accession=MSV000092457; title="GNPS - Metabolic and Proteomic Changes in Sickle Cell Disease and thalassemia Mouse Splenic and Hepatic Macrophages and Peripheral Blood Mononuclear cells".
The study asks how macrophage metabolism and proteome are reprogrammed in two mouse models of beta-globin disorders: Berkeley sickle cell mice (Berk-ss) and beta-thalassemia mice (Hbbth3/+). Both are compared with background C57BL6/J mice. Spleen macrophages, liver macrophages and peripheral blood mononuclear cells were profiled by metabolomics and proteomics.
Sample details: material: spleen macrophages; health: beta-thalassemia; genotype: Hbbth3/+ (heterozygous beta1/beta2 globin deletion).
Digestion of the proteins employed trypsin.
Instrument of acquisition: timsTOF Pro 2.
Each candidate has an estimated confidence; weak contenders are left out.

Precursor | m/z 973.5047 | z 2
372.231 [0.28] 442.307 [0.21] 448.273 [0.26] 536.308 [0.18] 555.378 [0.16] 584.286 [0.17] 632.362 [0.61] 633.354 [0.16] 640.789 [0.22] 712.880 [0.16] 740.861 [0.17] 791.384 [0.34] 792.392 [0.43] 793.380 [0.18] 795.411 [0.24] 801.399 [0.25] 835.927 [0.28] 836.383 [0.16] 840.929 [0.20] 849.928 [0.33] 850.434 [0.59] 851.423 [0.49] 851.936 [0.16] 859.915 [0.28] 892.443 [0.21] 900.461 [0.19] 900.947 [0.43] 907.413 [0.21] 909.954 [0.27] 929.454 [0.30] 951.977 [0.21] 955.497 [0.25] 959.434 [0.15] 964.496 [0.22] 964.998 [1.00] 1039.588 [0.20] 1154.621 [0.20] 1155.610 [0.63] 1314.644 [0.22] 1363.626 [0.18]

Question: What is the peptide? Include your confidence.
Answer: VKELLANRDDC[+57.0215]PSTVTK (confident, 99%)

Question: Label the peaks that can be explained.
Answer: 448.273 = y4, 632.362 = y6, 740.861 = b13-H2O 2+, 791.384 = b14-H2O 2+, 792.392 = y7, 795.411 = y14 2+, 840.929 = b15-H2O 2+, 849.928 = b15 2+, 850.434 = b15 2+ iso1, 851.423 = y15-NH3 2+, 859.915 = y15 2+, 900.461 = b16 2+, 907.413 = y8, 964.496 = precursor-H2O 2+, 964.998 = precursor-NH3 2+, 1039.588 = b9, 1154.621 = b10, 1314.644 = b11, 1363.626 = y12